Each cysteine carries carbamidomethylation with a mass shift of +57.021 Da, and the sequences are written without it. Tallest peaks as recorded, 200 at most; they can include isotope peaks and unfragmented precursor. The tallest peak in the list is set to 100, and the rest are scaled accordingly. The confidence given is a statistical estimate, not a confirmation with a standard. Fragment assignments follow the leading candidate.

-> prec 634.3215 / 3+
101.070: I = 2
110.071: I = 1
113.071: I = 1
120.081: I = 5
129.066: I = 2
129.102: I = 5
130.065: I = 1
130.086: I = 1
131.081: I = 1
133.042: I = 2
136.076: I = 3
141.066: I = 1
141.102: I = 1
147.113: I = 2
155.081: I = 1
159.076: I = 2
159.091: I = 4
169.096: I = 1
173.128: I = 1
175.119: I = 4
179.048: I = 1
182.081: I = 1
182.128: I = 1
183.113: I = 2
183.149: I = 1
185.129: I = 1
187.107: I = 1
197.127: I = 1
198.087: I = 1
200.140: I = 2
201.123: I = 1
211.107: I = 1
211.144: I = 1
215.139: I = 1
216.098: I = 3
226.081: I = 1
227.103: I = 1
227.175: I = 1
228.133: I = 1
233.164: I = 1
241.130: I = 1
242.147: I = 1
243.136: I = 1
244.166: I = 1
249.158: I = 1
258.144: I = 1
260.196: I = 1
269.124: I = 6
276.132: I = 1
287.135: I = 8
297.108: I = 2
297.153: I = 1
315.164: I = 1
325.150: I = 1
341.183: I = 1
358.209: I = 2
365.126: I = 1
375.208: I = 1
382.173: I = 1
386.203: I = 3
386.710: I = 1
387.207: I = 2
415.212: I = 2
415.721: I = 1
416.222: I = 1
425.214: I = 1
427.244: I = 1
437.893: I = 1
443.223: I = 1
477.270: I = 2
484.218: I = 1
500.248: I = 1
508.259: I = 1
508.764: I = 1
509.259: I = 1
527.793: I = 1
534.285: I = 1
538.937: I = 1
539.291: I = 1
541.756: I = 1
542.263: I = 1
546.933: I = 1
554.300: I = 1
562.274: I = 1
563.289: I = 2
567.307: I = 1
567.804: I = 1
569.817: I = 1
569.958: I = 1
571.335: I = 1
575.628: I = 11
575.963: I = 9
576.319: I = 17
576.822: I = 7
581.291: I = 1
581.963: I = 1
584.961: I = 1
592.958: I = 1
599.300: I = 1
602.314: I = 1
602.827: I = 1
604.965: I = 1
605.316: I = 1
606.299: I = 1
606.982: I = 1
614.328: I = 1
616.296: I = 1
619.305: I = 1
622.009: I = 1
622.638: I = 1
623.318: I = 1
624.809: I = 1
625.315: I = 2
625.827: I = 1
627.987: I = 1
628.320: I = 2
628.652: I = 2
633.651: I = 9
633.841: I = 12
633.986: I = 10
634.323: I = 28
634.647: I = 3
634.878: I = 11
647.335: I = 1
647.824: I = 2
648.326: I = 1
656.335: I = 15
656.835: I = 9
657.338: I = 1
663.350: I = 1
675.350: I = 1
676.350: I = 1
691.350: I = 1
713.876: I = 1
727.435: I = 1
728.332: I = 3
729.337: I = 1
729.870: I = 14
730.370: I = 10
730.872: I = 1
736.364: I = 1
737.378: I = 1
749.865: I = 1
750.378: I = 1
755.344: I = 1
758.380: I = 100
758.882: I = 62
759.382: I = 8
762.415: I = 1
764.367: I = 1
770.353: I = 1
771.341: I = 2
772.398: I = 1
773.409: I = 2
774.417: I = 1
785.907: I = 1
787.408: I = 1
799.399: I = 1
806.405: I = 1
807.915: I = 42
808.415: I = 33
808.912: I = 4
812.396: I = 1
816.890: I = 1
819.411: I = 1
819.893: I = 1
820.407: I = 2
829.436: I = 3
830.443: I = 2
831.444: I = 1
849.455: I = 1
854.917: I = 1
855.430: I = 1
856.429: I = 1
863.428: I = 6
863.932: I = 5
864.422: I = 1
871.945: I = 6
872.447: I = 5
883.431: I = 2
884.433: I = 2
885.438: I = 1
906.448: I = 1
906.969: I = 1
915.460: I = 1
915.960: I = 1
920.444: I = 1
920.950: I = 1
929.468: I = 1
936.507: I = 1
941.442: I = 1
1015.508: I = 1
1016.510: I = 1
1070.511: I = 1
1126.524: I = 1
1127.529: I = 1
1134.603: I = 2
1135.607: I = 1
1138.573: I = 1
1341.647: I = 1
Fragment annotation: 175.119 -> y1 | 571.335 -> y4 | 727.435 -> y5 | 477.270 -> y7²⁺ | 527.793 -> y8²⁺ | 576.319 -> y9²⁺ | 656.335 -> y10²⁺ | 729.870 -> y11²⁺ | 758.380 -> y12²⁺ | 807.915 -> y13²⁺ | 871.945 -> y14²⁺ | 915.460 -> y15²⁺ | 159.076 -> b2 | 287.135 -> b3 | 386.203 -> b4 | 443.223 -> b5 | 936.507 -> y7-NH3 | 1134.603 -> y9-NH3 | 647.335 -> y10-H2O²⁺ | 647.824 -> y10-NH3²⁺ | 749.865 -> y12-NH3²⁺ | 799.399 -> y13-NH3²⁺ | 863.428 -> y14-NH3²⁺ | 906.448 -> y15-H2O²⁺ | 141.066 -> b2-H2O | 269.124 -> b3-H2O | 425.214 -> b5-H2O | 854.917 -> b15-H2O²⁺ | 131.081 -> a2 | 358.209 -> a4 | 628.320 -> parent-H2O³⁺ | 634.323 -> parent³⁺ | 183.149 -> int(PL-CO) | 198.087 -> int(SQ-H2O) | 200.140 -> int(QV-CO) | 211.144 -> int(PL) | 216.098 -> int(SQ) | 227.103 -> int(PE) | 228.133 -> int(QV) | 297.153 -> int(SQV-H2O) | 315.164 -> int(SQV) | 365.126 -> int(GFC) | 101.070 -> imm. Q | 120.081 -> imm. F | 133.042 -> imm. C(cam) | 159.091 -> imm. W | 576.822 -> y9²⁺ isotope | 628.652 -> parent-H2O³⁺ isotope | 648.326 -> y10-NH3²⁺ isotope | 656.835 -> y10²⁺ isotope | 657.338 -> y10²⁺ 2nd isotope | 730.370 -> y11²⁺ isotope | 730.872 -> y11²⁺ 2nd isotope | 758.882 -> y12²⁺ isotope | 759.382 -> y12²⁺ 2nd isotope | 808.415 -> y13²⁺ isotope | 808.912 -> y13²⁺ 2nd isotope | 863.932 -> y14-NH3²⁺ isotope | 872.447 -> y14²⁺ isotope | 915.960 -> y15²⁺ isotope | 1135.607 -> y9-NH3 isotope
Proposed sequence: ASQVGFCPTPERPLWR, 0.99
Modified residues: only the fixed ones
Mass error: +0.7 ppm
Intensity explained: 70%
Cleavages seen: 12 of 15

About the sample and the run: The sample: run type: standard. Fragmentation used: HCD. The peptides are synthetic standards.